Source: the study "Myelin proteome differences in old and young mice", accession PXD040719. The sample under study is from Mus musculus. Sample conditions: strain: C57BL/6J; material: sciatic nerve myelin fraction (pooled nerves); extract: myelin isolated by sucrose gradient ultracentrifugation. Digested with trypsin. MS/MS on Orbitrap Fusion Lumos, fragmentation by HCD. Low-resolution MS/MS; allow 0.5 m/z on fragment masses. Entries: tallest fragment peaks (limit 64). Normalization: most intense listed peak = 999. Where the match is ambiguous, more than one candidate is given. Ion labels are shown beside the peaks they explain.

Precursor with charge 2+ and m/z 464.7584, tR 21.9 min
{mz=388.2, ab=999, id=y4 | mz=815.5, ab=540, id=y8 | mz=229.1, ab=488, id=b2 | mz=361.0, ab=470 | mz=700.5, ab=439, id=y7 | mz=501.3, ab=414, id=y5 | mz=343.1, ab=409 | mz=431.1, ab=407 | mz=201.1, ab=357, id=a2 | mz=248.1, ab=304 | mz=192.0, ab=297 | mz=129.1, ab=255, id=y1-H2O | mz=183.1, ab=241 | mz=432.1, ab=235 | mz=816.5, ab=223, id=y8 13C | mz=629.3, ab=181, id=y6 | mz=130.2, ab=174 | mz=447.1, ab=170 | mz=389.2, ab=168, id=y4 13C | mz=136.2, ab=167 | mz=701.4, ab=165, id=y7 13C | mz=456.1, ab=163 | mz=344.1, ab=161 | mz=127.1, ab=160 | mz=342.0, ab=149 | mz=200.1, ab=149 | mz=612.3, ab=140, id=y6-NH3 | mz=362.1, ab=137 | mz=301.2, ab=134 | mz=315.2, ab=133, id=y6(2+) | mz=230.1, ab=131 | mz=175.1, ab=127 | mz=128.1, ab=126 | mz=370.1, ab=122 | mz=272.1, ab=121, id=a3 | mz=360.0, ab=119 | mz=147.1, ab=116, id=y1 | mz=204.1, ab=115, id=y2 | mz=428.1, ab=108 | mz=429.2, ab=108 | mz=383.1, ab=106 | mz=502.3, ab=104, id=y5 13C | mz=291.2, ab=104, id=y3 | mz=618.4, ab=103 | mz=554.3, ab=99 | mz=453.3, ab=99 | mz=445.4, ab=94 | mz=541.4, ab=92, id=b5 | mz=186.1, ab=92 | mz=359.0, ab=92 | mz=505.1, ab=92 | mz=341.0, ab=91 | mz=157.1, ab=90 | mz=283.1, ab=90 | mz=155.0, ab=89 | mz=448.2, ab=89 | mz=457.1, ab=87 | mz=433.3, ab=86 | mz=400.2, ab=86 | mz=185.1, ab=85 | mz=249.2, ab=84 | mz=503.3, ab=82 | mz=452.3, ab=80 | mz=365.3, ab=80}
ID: LDAQLPSGK (confidence 0.99)
Modified residues: none
Formula: C40H69N11O14
Monoisotopic mass: 927.5025 Da
Mass error: -0.3 ppm
Intensity explained: 44%
Backbone bonds with an ion: 8 of 8
Taxon: Mus musculus
Precursor neutral mass: 927.502 Da
Residues whose order the peaks leave open: none